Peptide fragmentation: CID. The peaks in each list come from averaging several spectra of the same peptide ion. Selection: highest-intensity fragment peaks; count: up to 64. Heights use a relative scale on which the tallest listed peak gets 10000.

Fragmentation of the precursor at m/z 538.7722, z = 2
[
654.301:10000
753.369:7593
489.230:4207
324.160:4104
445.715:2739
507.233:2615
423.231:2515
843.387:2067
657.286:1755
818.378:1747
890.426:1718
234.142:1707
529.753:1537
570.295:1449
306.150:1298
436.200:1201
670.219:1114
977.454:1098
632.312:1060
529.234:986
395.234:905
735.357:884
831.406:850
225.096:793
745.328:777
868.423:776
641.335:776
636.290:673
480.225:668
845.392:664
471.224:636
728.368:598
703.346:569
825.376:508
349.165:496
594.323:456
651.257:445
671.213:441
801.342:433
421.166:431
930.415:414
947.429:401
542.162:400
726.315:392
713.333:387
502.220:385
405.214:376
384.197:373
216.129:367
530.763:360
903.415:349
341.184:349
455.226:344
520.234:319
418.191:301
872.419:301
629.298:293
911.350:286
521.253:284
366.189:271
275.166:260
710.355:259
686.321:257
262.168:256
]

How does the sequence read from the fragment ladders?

Charge 2+ and m/z 538.7722 put the neutral mass of the precursor at 1075.530 Da.

y-ion series, C-terminus onward, starting at 19.018 (water plus a proton):
y2 234.142: +215.124 = perhaps K + S (order unknown)
y3 349.165: +115.023 = D
y4 436.200: +87.035 = S
y5 507.233: +71.033 = A
y6 654.301: +147.068 = F
y7 753.369: +99.068 = V
y8 890.426: +137.057 = H
y9 977.454: +87.028 = S
Delta mass, final y ion to intact peptide (MH+): 99.08 = V

b series read N-terminus first; origin at a proton (1.007):
b(n) 324.160: +323.153 = perhaps H + W (order unknown)
b(n) 423.231: +99.071 = V
b(n) 570.295: +147.064 = F
b(n) 641.335: +71.040 = A
b(n) 728.368: +87.033 = S
b(n) 843.387: +115.019 = D
b(n) 930.415: +87.028 = S
From the final b ion to the whole peptide (MH+ minus water): 128.11 = K

This spectrum was matched to VSHVFASDSK, which has a computed mass of 1075.530 Da.

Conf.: 0.99
Labelled peaks:
y2-H2O: 216.13
internal-SH: 225.10
y2: 234.14
b3-H2O: 306.15
b3: 324.16
y3: 349.17
internal-HVF: 384.20
a4: 395.23
b4-H2O: 405.21
y4-H2O: 418.19
internal-FASD: 421.17
b4: 423.23
y4: 436.20
y8²⁺: 445.72
internal-HVFA: 455.23
internal-SHVF: 471.22
y9-H2O²⁺: 480.23
y9²⁺: 489.23
y5: 507.23
precursor-H2O²⁺: 529.75
b5: 570.30
y6-H2O: 636.29
b6: 641.34
y6: 654.30
b7-H2O: 710.36
b7: 728.37
y7-H2O: 735.36
y7: 753.37
b8-H2O: 825.38
b8: 843.39
y8-H2O: 872.42
y8: 890.43
b9: 930.42
y9: 977.45